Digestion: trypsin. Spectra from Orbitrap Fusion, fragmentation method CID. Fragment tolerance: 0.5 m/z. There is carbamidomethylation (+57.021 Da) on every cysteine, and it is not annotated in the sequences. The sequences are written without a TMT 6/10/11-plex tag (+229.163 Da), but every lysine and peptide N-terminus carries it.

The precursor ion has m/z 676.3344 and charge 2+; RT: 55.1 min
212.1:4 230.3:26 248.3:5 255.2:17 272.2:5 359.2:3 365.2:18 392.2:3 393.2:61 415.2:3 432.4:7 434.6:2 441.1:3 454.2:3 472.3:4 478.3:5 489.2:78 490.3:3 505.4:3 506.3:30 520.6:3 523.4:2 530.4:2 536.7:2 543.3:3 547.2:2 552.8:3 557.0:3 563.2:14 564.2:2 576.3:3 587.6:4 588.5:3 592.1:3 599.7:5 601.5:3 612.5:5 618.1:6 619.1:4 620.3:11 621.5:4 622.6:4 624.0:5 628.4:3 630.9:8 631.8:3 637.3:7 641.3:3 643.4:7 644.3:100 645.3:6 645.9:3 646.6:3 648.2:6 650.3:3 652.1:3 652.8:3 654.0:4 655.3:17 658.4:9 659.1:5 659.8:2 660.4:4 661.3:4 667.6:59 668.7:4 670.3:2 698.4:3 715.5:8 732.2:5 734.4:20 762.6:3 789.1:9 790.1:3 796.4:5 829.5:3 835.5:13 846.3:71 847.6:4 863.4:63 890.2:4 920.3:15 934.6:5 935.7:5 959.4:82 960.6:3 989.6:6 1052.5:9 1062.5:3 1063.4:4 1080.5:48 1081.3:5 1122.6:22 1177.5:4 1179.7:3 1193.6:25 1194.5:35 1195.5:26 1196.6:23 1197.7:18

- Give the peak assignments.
  y2: 272.2
y4: 489.2
y6: 732.2
y7: 789.1
y8: 846.3
y9: 959.4
b1: 393.2
b2: 506.3
b3: 563.2
b4: 620.3
b5: 734.4
b6: 863.4
b7: 920.3
b8: 1080.5
b9: 1177.5
y2-NH3: 255.2
b8-H2O: 1062.5
b8-NH3: 1063.4
a1: 365.2
a2: 478.3
a6: 835.5
a8: 1052.5
prec-H2O++: 667.6
y4 isotope: 490.3
b3 isotope: 564.2
y7 isotope: 790.1
y9 isotope: 960.6
b8 isotope: 1081.3

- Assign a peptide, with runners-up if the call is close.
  {"YLGGNEGCPR": 0.99}

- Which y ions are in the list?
  y2, y4, y6, y7, y8 and y9.

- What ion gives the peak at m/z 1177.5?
  It is b9 at m/z 1177.5: the first 9 residues (YLGGNEGCP), charge 1+.

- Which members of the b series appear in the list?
  b1, b2, b3, b4, b5, b6, b7, b8 and b9.

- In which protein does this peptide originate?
  Microtubule-associated protein (PAPYR_187, A0ABQ8UXW9), residues 567 to 576.